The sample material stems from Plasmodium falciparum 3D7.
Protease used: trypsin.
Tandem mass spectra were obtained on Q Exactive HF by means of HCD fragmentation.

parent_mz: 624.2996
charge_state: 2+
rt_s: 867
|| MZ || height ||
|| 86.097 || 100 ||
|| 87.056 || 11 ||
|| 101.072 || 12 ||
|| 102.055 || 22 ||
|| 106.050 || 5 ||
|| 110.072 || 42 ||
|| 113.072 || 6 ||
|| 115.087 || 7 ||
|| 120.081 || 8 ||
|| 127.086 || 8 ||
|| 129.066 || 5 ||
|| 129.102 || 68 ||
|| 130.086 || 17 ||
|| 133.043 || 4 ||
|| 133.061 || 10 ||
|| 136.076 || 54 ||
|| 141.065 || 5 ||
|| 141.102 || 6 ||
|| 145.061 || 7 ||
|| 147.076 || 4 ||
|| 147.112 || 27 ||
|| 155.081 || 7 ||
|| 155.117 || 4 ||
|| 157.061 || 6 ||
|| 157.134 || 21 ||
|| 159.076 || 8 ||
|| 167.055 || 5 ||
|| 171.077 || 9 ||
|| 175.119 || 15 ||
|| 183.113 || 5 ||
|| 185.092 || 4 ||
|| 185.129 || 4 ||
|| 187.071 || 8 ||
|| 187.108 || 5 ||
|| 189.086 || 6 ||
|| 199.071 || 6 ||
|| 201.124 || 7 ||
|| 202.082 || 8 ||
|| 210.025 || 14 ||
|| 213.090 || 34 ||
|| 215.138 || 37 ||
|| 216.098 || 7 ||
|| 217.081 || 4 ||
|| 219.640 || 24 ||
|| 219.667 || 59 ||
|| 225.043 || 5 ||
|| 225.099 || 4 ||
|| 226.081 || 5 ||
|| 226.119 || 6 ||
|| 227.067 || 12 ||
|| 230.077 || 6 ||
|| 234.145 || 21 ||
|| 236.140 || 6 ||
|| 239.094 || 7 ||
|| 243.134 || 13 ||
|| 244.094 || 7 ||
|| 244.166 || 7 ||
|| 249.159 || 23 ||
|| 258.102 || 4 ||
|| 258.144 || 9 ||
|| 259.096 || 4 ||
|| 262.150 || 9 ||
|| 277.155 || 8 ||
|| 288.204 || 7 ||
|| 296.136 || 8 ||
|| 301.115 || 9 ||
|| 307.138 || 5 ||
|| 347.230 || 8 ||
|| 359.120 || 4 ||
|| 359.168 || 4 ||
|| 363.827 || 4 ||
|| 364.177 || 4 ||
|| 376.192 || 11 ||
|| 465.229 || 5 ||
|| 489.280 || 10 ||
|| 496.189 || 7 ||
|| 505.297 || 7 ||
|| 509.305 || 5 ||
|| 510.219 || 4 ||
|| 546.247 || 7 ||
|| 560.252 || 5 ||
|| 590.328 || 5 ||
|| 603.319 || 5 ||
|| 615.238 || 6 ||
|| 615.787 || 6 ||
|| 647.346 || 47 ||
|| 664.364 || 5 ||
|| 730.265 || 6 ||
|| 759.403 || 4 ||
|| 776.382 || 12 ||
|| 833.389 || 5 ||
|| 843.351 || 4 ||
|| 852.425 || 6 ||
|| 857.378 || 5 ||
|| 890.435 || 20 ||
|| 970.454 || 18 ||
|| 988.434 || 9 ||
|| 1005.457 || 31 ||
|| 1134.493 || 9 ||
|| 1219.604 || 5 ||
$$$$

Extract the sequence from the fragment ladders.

The precursor ion at m/z 624.2996 carries charge 2+, so its neutral mass is 1246.585 Da.

y ions read from the C-terminal end; the starting point is water plus a proton (19.018):
y1 175.119: +156.101 = R
y2 262.150: +87.031 = S
y3 376.192: +114.042 = N
y4 489.280: +113.088 = L/I
y5 590.328: +101.048 = T
y6 647.346: +57.018 = G
y7 776.382: +129.036 = E
y8 890.435: +114.053 = N
y9 1005.457: +115.022 = D
y10 1134.493: +129.036 = E
Intact peptide (MH+) less the final y ion: 113.10 = L/I

For the matched peptide, LEDNEGTINSR, the calculated mass is 1246.579 Da. The mass differences alone cannot distinguish L from I.

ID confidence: 99%
Fragment assignments:
86.097	imm. L/I
647.346	y6+
215.138	a2+
1005.457	y9+
102.055	imm. E
890.435	y8+
175.119	y1+
243.134	b2+
776.382	y7+
87.056	imm. N
376.192	y3+
489.280	y4+
301.115	int(NEG)
988.434	y9-NH3+
262.150	y2+
1134.493	y10+
615.787	prec-NH3++
590.328	y5+
359.120	int(EDN)
359.168	y3-NH3+